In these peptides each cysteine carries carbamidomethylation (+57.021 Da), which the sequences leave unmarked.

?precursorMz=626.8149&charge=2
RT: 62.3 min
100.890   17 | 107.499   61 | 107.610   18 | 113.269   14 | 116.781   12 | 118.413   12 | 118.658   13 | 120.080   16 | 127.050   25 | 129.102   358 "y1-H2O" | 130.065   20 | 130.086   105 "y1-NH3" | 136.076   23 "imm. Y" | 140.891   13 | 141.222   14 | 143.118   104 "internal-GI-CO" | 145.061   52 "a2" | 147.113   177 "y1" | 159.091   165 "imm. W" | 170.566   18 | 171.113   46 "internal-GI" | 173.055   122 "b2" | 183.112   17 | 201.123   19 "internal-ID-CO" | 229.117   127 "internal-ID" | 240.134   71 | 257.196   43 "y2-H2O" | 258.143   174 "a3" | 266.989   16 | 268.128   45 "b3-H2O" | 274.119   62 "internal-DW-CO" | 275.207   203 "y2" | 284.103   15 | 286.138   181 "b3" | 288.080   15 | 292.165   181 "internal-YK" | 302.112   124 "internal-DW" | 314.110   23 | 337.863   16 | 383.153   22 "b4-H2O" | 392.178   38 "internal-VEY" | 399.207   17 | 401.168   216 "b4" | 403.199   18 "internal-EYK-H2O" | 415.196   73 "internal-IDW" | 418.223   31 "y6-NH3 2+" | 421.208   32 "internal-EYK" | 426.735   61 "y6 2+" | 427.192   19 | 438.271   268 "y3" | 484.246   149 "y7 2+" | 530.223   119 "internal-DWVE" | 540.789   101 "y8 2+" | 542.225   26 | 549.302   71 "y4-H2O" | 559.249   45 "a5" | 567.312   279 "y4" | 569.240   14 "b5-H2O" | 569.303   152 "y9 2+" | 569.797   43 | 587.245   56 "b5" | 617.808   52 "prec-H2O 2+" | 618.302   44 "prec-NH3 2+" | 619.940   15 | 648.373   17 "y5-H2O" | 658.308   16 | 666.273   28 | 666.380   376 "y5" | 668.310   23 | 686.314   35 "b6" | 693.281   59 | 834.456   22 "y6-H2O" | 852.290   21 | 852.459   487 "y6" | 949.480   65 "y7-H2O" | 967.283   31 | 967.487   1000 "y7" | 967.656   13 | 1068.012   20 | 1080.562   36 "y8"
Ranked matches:
1. DGIDWVEYKK, probability 0.99
Modifications: none
Formula: C58H85N13O18
Calculated mass: 1251.6136 Da
Share of listed intensity explained: 89%
Species: Marchantia polymorpha
Precursor neutral mass: 1251.615 Da

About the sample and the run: Organism of origin: Marchantia polymorpha. Sample details: run type: fraction series; material: thallus with rhizoids; pooled conditions: Tak-1, Tak-2, Mpfer-1, Mpmri-1; extract: strong cation exchange fractionation; fraction: SCX fraction 7. The digestion used trypsin. Fragment spectra were generated by HCD and measured on Q Exactive Plus.